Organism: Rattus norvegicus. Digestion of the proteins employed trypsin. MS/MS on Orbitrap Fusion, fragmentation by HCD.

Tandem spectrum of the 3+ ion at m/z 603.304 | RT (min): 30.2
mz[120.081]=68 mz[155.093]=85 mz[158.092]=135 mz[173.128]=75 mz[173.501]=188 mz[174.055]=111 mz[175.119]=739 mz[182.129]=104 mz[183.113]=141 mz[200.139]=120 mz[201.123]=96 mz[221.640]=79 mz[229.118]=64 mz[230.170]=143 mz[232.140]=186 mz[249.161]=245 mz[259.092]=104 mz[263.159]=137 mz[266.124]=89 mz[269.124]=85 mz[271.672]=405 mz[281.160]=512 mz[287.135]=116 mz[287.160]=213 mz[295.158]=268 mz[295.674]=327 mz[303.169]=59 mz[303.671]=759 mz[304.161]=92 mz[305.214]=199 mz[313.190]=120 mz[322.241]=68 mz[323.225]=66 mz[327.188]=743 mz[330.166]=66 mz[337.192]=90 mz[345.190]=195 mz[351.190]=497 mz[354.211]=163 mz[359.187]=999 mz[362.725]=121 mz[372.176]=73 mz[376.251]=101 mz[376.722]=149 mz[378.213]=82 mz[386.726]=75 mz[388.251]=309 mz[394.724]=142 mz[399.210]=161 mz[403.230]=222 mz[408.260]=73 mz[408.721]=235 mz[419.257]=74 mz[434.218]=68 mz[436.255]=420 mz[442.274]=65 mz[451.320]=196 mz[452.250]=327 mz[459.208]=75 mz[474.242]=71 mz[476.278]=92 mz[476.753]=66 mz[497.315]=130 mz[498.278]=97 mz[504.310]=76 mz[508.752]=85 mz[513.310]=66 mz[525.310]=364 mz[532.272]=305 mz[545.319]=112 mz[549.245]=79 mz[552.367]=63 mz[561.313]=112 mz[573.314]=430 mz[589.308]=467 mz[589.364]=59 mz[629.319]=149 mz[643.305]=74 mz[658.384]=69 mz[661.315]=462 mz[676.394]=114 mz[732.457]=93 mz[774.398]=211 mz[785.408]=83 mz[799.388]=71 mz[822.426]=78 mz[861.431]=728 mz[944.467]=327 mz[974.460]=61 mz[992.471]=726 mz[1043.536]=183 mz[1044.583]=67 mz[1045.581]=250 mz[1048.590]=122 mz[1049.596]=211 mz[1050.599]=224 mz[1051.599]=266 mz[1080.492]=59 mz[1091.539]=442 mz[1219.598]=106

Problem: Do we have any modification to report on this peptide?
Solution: Yes: a TMTpro tag on the N-terminus and oxidation on M1.

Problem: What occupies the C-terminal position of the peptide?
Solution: Residue: arginine (R).

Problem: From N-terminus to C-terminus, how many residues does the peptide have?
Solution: 12 amino acid residues.

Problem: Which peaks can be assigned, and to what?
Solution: 158.092 is y1-NH3; 175.119 is y1; 287.135 is y2-NH3; 295.158 is b2^2+; 304.161 is y2; 305.214 is intact tag; 330.166 is int. SIE; 359.187 is b3^2+; 372.176 is int. IEE; 403.230 is y3; 408.721 is b4^2+; 452.250 is b1; 459.208 is int. SIEE; 474.242 is b5^2+; 508.752 is b6-H2O^2+; 525.310 is b2-CH4SO; 532.272 is y4; 561.313 is a2; 589.308 is b2; 643.305 is y5-H2O; 661.315 is y5; 774.398 is y6; 861.431 is y7; 974.460 is y8-H2O; 992.471 is y8; 1091.539 is y9; 1219.598 is y10

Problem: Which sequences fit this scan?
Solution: [+304.2071]-M[+15.9949]HQVMSIEEVER (confidence 99%)

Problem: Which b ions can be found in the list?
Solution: b1, b2, b3, b4 and b5.

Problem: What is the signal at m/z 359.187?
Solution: At m/z 359.187 the ion is b3^2+, which denotes the first 3 residues (MHQ), charge 2+.